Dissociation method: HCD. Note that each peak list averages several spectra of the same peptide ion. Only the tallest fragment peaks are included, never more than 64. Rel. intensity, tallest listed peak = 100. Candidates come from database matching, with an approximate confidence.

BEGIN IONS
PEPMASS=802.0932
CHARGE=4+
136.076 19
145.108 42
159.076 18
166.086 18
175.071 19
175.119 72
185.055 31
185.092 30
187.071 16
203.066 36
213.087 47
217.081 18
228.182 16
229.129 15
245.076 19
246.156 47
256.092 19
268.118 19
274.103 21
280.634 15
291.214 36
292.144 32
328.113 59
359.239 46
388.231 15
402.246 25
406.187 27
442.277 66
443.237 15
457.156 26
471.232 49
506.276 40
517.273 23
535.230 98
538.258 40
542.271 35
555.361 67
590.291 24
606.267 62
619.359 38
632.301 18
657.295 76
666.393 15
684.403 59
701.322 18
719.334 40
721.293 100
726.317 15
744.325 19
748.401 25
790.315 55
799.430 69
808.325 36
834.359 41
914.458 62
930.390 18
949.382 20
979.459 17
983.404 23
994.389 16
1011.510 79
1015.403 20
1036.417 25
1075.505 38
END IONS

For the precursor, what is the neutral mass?
3204.344 Da, obtained as 4 × (m/z − 1.00728).

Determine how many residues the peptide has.
Peptide length = 26 residues.

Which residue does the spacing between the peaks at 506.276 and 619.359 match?
Observed 113.083, residue mass 113.084, matched to leucine or isoleucine (L/I).

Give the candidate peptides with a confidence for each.
(itraq4)-M(ox)NEADSADSDDEK(itraq4)DSDTPDDELMISR
Match confidence: 99%

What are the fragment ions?
* 145.108 = intact tag
* 175.119 = y1
* 256.092 = internal-ADS-H2O
* 274.103 = internal-ADS
* 292.144 = b1
* 328.113 = internal-PDD
* 406.187 = b2
* 457.156 = internal-PDDE
* 471.232 = b3-CH4SO
* 506.276 = y4
* 517.273 = internal-DEK(itraq4)
* 535.230 = b3
* 538.258 = y9++
* 542.271 = b4-CH4SO
* 590.291 = internal-K(itraq4)DSD
* 606.267 = b4
* 619.359 = y5
* 632.301 = y15+++
* 657.295 = b5-CH4SO
* 721.293 = b5
* 744.325 = b6-CH4SO
* 748.401 = y6
* 790.315 = b6-H2O
* 808.325 = b6
* 930.390 = b8-CH4SO
* 949.382 = b15-NH3++
* 994.389 = b8
* 1015.403 = b16++
* 1075.505 = y9

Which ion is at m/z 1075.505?
For m/z 1075.505, the assignment is y9: the last 9 residues (PDDELMISR), charge 1+.

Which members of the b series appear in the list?
b1, b2, b3, b4, b5, b6, b8 and b16.

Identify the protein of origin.
Cytoadherence-linked asexual protein 3.1 (CLAG3.1, O77310), residues 1390 to 1415.